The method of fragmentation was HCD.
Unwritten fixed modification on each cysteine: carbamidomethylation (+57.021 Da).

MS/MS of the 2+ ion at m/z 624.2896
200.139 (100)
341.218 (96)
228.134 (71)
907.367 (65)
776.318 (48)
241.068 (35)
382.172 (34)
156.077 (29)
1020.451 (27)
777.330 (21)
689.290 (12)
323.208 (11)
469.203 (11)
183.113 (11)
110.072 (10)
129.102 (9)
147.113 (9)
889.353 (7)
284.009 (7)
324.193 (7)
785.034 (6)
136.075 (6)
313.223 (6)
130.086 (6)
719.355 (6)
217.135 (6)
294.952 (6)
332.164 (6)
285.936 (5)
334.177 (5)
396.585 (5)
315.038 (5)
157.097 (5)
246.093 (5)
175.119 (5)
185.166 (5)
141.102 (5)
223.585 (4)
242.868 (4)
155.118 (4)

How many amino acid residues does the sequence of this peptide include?
Peptide length = 11 residues.

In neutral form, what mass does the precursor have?
From (m/z − 1.00728) × 2 we get 1246.565 Da.

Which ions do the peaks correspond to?
156.077,y1
382.172,y3
469.203,y4
689.290,y6
776.318,y7
907.367,y8
1020.451,y9
228.134,b2
341.218,b3
889.353,y8-H2O
323.208,b3-H2O
324.193,b3-NH3
200.139,a2
313.223,a3
332.164,internal IMS
110.072,H immonium
136.075,Y immonium

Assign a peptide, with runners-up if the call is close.
NLIMSGYSPEH
Confidence: secure